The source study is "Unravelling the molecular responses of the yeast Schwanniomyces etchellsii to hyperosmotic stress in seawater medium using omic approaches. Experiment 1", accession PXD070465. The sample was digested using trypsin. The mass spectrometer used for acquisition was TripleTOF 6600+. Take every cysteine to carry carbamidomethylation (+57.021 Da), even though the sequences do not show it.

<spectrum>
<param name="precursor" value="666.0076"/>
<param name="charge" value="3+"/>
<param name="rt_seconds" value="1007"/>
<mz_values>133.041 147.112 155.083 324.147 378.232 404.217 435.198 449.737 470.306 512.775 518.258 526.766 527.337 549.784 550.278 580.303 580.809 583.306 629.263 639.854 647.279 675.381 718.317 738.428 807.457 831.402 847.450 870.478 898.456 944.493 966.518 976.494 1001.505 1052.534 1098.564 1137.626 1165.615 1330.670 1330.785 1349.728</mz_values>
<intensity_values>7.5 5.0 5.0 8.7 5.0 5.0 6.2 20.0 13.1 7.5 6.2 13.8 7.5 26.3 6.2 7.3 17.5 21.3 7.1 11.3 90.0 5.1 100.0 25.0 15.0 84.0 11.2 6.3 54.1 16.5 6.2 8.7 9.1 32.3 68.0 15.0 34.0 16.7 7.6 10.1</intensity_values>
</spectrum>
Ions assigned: y_1 147.11, y_3 435.20, y_5 647.28, y_5^2 324.15, y_6 718.32, y_7 831.40, y_8 944.49, y_9 1001.51, y_10 1098.56, y_10^2 549.78, b_4 470.31, b_5 527.34, b_7 738.43, b_8 898.46, b_8^2 449.74, b_10 1052.53, b_10^2 526.77, b_11 1165.62, b_11^2 583.31, b_12^2 639.85, b_13 1349.73, b_13^2 675.38, y_5-H2O 629.26, b_10-NH3^2 518.26, a_11 1137.63, internal GP 155.08
Hits:
  TRLVGPNCPGLIAPDQCK, probability 0.99
Elemental formula: C84H142N26O26S2; Calculated mass: 1995.0030 Da; Precursor mass error: -1.0 ppm; Matched intensity: 84%; Observed mass: 1995.001 Da